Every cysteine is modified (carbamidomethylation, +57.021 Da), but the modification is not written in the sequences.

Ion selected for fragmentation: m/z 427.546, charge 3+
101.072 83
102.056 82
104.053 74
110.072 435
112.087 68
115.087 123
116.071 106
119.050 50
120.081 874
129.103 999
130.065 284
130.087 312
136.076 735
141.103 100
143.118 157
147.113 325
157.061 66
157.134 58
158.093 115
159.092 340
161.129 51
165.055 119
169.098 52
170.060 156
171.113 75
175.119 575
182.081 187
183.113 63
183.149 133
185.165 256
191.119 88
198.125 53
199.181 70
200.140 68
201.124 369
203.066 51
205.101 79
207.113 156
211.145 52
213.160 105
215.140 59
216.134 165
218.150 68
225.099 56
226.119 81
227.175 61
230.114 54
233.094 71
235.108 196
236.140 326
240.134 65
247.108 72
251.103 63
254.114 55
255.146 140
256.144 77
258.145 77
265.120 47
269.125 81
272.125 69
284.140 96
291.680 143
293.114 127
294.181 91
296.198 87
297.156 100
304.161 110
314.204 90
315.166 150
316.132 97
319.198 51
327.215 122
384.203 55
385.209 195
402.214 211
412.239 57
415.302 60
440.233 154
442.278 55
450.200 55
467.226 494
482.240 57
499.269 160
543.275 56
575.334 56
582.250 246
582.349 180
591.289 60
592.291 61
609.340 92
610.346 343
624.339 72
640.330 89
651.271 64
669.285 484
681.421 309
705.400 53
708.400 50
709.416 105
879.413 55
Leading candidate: SKWPLSDYER - very strong, 99%
Theoretical neutral mass: 1279.6197 Da
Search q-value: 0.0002
From protein: Acetolactate synthase (NCU07982, V5INN6)
Residues: 455-464
Species: Neurospora crassa
Marked peaks:
136.08 → Imm-Y
175.12 → y1
467.23 → y3
669.29 → y5
159.09 → Imm-W
582.25 → y4
402.21 → b3
216.13 → b2
499.27 → b4
158.09 → y1-NH3
304.16 → y2
102.06 → Imm-E
112.09 → Imm-R-NH3
651.27 → y5-H2O
482.24 → b4-NH3
879.41 → y7
384.20 → b3-H2O
450.20 → y3-NH3
198.13 → b2-H2O

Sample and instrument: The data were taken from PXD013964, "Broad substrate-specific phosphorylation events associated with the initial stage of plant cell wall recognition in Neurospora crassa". Organism(s): Neurospora crassa. Sample details: strain: FGSC 2489; genotype: wild type; medium: Vogel's salts, pre-grown on 2% sucrose; treatment: D-galacturonic acid + L-rhamnose; dose: 1 mM each; time: 2 minute. Proteins were digested with trypsin. The spectra were recorded on Q Exactive.